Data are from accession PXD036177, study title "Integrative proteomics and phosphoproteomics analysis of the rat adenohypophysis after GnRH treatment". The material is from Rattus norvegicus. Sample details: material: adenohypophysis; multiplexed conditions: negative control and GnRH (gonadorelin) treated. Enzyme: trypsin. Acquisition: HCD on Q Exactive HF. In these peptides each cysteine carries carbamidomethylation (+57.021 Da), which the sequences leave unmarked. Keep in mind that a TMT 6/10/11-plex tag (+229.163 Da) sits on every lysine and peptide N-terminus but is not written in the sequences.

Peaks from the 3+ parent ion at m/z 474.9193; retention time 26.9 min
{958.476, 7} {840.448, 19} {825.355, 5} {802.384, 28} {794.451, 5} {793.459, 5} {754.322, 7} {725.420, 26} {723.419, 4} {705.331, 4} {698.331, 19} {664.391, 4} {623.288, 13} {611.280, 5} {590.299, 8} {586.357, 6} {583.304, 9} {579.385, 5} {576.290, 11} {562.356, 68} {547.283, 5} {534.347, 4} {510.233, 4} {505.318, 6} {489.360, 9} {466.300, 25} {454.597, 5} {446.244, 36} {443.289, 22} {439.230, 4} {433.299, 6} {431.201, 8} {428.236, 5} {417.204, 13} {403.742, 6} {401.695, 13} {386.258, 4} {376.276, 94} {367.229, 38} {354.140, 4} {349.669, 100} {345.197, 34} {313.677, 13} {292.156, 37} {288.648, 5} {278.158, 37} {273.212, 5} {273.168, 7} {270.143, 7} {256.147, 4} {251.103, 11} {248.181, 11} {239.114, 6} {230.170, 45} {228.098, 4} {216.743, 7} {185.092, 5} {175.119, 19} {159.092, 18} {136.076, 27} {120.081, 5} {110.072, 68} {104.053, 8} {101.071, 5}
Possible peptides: {"N[Deamidated]THDYWK": "99%"}
Modified residues: deamidation on N1; Monoisotopic mass: 1421.7345 Da; Precursor mass error: +1.1 ppm; Intensity explained: 60%; Precursor neutral mass: 1421.736 Da; Residues the ladder does not order: none
Marked peaks: 349.67 [b4^2+], 376.28 [y1], 110.07 [imm H], 562.36 [y2], 230.17 [cleaved tag], 292.16 [b3^2+], 446.24 [b2], 345.20 [b1], 136.08 [imm Y], 725.42 [y3], 840.45 [y4], 698.33 [b4], 159.09 [imm W], 583.30 [b3], 431.20 [b5^2+], 273.17 [y2-17^2+], 239.11 [TH internal], 428.24 [b2-18], 354.14 [THD internal]